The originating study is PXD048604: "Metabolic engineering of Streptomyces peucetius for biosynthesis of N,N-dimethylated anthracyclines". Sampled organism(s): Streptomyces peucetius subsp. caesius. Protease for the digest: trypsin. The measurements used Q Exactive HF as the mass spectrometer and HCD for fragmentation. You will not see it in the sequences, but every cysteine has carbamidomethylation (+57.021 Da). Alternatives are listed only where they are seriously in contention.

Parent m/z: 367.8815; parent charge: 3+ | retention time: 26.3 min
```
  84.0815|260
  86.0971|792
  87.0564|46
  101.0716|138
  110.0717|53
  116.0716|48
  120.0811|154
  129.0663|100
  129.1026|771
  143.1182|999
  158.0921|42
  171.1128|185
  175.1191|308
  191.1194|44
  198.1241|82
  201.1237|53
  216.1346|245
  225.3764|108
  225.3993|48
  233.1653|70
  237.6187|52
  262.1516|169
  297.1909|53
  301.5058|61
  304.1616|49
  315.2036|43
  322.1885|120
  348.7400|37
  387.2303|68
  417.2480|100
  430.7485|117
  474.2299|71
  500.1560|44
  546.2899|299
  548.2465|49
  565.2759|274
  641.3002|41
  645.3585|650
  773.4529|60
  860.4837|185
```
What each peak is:
- 175.1191: y1
- 304.1616: y2
- 417.2480: y3
- 546.2899: y4
- 645.3585: y5
- 773.4529: y6
- 387.2303: y6 2+
- 860.4837: y7
- 430.7485: y7 2+
- 129.0663: b2
- 158.0921: y1-NH3
- 101.0716: a2
- 143.1182: GI-CO internal
- 171.1128: GI internal
- 198.1241: SK-H2O internal
- 201.1237: IS internal
- 216.1346: SK internal
- 297.1909: SKV-H2O internal
- 315.2036: SKV internal
- 84.0815: imm. K-NH3
- 86.0971: imm. L/I
Assignment: AGISKVEIER [secure]
Calculated mass: 1100.6190 Da | Matched intensity: 68% | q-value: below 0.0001 | Protein: Small ribosomal subunit protein uS3 (rpsC, A0ABY6ID65) | Residues: 49-58 | Organism: Streptomyces peucetius | Neutral mass: 1100.623 Da | Stretches of unproven order: A1-G2